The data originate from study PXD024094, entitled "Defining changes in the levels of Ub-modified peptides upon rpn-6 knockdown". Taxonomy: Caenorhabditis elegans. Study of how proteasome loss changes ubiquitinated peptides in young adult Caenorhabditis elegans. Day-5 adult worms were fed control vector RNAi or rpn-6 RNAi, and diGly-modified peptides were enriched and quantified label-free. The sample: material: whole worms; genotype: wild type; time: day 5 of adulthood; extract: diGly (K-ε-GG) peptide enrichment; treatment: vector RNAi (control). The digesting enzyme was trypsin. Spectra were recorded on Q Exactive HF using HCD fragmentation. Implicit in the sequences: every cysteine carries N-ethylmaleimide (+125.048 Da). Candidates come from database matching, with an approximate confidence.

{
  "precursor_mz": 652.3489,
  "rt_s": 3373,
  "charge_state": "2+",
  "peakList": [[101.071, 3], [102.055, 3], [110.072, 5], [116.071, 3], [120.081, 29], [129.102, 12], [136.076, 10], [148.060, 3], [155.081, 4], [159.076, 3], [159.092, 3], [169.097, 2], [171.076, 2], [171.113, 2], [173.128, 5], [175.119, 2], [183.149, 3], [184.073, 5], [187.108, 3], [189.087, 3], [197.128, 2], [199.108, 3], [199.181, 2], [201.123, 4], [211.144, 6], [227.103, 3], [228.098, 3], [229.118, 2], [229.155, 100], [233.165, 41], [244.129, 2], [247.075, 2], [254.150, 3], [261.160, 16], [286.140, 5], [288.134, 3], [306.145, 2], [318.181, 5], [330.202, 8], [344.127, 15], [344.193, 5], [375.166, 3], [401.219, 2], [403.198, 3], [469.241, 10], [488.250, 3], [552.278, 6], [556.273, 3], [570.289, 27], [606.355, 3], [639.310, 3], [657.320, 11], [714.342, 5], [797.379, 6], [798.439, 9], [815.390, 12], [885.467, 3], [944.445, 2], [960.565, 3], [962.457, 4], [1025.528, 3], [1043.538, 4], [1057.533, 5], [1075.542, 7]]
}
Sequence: IFGTSPEK[GG]TPL (99%)
Modifications: a diglycine remnant of ubiquitin on K8
Mass error: +1.0 ppm
Cleavages seen: 6 of 10
Protein: Defecation cycle abnormal dec-7 (dec-7, P34501)
Protein positions: 1300-1310
Species: Caenorhabditis elegans
Cleavage: one end was not made by the enzyme
Stretches of unproven order: I1-F2, P6-K8, P10-L11
Annotated peaks: y2 (229.16) | a2 (233.17) | Imm-F (120.08) | int PEK[GG]T (570.29) | b2 (261.16) | int PEK[GG] (469.24) | y6 (798.44) | y3 (330.20) | b9 (1075.54) | y2-H2O (211.14) | int TSP (286.14) | b3 (318.18) | int K[GG]T (344.19) | b9-H2O (1057.53) | b7-H2O (714.34) | y9 (1043.54) | int TS (189.09) | b5-H2O (488.25) | Imm-E (102.06) | int TP (199.11) | int SPEK[GG] (556.27) | int GT (159.08) | y7 (885.47) | int PE (227.10) | y9-H2O (1025.53) | int FGT-H2O (288.13) | int TP-CO (171.11) | int FGT (306.15) | int TS-H2O (171.08) | b4-H2O (401.22)